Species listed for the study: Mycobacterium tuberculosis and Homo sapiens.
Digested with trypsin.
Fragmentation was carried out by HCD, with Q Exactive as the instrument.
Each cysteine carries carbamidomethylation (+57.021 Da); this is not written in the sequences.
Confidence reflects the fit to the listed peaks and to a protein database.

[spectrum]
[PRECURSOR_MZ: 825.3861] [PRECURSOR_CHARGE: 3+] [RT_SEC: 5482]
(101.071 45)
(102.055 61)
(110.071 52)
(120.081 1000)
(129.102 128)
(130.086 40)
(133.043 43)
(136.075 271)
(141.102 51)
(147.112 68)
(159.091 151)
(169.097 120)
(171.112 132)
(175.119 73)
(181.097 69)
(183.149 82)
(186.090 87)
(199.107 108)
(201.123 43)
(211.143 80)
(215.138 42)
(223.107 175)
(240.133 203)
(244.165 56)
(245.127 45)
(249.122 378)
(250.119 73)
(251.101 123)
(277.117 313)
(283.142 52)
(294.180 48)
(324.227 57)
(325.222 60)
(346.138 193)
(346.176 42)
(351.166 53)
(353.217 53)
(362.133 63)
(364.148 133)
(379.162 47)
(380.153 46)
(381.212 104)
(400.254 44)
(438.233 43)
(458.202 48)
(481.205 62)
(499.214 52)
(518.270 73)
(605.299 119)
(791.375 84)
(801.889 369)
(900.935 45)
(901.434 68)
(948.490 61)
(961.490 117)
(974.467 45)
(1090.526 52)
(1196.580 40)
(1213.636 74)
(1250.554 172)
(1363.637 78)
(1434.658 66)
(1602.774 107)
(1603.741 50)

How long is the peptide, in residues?
21 residues.

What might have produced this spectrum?
FESYFPTPAALCEGLWSHSFK
Assignment confidence: 99%
Other contenders: n/a

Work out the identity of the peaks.
102.055: imm. E
110.071: imm. H
120.081: imm. F
129.102: y1-H2O
130.086: y1-NH3
133.043: imm. C(cam)
136.075: imm. Y
141.102: internal PA-CO
147.112: y1
159.091: imm. W
169.097: internal PA
171.112: internal GL
181.097: internal PT-H2O
199.107: internal PT
223.107: internal SY-CO
240.133: internal PAA
245.127: internal FP
249.122: a2
251.101: internal SY
277.117: b2
294.180: y2
346.138: b3-H2O
346.176: internal FPT
353.217: internal PAAL
364.148: b3
381.212: y3
438.233: internal PTPAA
518.270: y4
605.299: y5
791.375: y6
801.889: y14++
900.935: y16++
901.434: y16++ iso1
961.490: y8
974.467: y17++
1090.526: y9
1250.554: y10
1363.637: y11
1602.774: y14

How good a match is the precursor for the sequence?
The mass error is -1.9 ppm, as the calculated m/z is 825.3877.

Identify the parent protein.
Folate receptor gamma (FOLR3, P41439, Homo sapiens), residues 178 to 198.